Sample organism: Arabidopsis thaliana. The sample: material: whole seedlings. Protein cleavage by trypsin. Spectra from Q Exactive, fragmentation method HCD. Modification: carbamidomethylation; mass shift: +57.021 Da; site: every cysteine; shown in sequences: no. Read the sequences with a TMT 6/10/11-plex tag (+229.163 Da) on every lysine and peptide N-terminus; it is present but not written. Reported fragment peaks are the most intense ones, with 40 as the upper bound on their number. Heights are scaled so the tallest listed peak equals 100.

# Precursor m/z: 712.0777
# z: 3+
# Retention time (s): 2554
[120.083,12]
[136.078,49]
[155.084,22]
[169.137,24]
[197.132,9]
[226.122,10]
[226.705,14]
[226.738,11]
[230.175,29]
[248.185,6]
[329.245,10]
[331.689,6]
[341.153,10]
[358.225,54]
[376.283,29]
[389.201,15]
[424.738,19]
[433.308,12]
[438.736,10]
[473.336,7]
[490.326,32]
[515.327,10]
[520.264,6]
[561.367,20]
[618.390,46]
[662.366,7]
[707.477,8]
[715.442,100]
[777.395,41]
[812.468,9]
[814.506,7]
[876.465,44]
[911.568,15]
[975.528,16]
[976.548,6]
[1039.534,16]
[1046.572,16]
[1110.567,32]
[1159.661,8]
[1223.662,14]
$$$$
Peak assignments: 136.078 immonium Y | 155.084 internal-PG | 169.137 internal-PV-CO | 197.132 internal-PV | 226.122 internal-PGA | 230.175 whole tag | 329.245 b1 | 358.225 y6^2 | 376.283 y1 | 433.308 y2 | 490.326 y3 | 515.327 b2 | 561.367 y4 | 618.390 y5 | 662.366 b3 | 715.442 y6 | 777.395 b4 | 812.468 b5-CH4SO | 814.506 y7 | 876.465 b5 | 911.568 y8 | 975.528 b6-CH4SO | 1039.534 b6 | 1046.572 b7-CH4SO | 1110.567 b7 | 1159.661 b8-CH4SO | 1223.662 b8
Possible peptides:
1. VWM[+15.9949]DVYALPVPGAGGK (confidence 99%)
Calculated monoisotopic mass: 2133.1698 Da | Mass error: +19.4 ppm | Matched intensity: 84% | Cleavages seen: 15 of 15 | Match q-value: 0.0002 | Residues the ladder does not order: none